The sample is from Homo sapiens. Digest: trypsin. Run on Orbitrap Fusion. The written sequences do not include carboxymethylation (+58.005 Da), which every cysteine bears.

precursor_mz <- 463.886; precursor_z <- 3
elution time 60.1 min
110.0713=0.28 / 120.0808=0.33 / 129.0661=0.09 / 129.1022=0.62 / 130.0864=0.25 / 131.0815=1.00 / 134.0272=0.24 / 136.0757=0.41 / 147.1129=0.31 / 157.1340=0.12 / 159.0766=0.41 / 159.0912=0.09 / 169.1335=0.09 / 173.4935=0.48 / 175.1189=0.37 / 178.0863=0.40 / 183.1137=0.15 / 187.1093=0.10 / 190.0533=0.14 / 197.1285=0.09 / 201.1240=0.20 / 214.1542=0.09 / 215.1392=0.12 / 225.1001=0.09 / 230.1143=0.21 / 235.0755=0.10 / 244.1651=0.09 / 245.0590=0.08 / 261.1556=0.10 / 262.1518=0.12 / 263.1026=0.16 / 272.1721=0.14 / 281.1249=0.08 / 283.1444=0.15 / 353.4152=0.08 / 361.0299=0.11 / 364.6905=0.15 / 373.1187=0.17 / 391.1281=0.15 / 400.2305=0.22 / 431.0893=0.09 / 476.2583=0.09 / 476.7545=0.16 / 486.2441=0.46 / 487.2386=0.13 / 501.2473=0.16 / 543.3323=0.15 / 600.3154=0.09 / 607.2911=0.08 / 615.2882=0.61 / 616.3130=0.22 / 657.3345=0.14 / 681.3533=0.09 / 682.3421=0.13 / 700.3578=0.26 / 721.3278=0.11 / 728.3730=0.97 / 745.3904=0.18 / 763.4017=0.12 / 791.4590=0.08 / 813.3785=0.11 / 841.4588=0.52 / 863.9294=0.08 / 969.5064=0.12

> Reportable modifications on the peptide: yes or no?
No modifications to list.

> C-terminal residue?
That is arginine (R).

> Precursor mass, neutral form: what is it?
The m/z less the proton mass (1.00728), all multiplied by 3, is 1388.636 Da.

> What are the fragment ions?
* 175.1189 = y1
* 262.1518 = y2
* 486.2441 = y4
* 615.2882 = y5
* 728.3730 = y6
* 364.6905 = y6^2
* 841.4588 = y7
* 969.5064 = y8
* 159.0766 = b2
* 476.2583 = y8-18^2
* 476.7545 = y8-17^2
* 607.2911 = y10-18^2
* 131.0815 = a2
* 373.1187 = int(CTQ-18)
* 391.1281 = int(CTQ)
* 110.0713 = imm. H

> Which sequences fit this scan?
SACTQILESHSR (99%)

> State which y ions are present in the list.
y1, y2, y4, y5, y6, y7 and y8.

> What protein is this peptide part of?
Limbin (EVC2, Q86UK5), residues 1008 to 1019.

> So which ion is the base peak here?
The peak at m/z 131.0815 is a2: the first 2 residues (SA), charge 1+, minus CO.

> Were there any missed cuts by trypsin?
No missed cleavages.